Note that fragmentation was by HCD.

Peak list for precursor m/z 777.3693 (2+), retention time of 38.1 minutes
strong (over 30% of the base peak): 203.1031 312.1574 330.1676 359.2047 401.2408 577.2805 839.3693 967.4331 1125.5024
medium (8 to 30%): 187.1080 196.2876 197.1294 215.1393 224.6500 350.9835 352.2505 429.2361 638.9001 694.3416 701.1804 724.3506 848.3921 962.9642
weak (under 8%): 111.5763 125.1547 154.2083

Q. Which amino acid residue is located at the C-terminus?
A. S, serine.

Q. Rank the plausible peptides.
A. LTDVSAQDFSMRPS - very strong

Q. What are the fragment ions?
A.
187.1080 → internal VS
197.1294 → b2-H2O
203.1031 → y2
215.1393 → b2
312.1574 → b3-H2O
330.1676 → b3
359.2047 → y3
401.2408 → a4
429.2361 → b4
577.2805 → y5
724.3506 → y6
839.3693 → y7
967.4331 → y8
1125.5024 → y10

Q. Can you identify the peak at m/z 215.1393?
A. Peak at m/z 215.1393, assigned b2: the first 2 residues (LT), charge 1+.